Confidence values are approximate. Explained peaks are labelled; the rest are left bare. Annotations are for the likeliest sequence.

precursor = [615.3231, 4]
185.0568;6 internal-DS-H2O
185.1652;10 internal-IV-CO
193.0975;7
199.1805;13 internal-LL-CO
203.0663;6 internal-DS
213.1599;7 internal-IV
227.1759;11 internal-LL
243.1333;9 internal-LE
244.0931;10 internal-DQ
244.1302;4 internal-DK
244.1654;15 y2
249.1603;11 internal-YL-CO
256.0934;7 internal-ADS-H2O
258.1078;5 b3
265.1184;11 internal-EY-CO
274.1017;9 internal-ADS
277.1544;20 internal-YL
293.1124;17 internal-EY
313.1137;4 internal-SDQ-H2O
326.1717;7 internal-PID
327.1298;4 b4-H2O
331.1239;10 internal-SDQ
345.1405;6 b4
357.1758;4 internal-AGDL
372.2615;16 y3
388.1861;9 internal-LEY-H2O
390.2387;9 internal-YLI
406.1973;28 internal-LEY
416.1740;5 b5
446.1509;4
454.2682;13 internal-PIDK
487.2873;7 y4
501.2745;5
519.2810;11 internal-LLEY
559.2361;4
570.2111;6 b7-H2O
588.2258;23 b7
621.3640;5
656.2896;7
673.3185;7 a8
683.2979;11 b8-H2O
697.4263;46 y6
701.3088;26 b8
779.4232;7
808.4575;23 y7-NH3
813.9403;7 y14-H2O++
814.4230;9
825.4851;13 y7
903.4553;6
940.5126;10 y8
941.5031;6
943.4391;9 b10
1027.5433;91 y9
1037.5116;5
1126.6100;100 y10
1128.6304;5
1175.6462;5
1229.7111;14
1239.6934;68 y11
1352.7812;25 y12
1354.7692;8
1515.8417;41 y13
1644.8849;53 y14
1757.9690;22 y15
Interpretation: AADSAGDLLEYLIVSDQPIDKPK [99%]
Mass error: -0.2 ppm; Bonds covered: 17 of 22; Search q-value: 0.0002; Source protein: Uncharacterized protein (SMACR_05372, A0A8S8ZPP8); Protein positions: 302-324; Taxon: Sordaria macrospora; Measured neutral mass: 2457.263 Da

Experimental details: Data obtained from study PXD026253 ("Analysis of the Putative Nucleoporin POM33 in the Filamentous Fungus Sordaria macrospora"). The biological source of the sample is Sordaria macrospora. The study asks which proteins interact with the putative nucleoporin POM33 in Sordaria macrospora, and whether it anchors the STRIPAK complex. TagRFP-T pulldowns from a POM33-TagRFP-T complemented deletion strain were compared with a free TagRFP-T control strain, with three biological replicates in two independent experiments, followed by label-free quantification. Conditions of this sample: material: mycelium; medium: biomalt maize medium (BMM), liquid; time: 3 days growth; extract: anti-TagRFP-T pulldown, in-gel tryptic digest. The proteins were cleaved with trypsin. Instrument for these spectra: Q Exactive HF. Processing: isotope clusters collapsed and converted to charge 1; other peaks left as measured.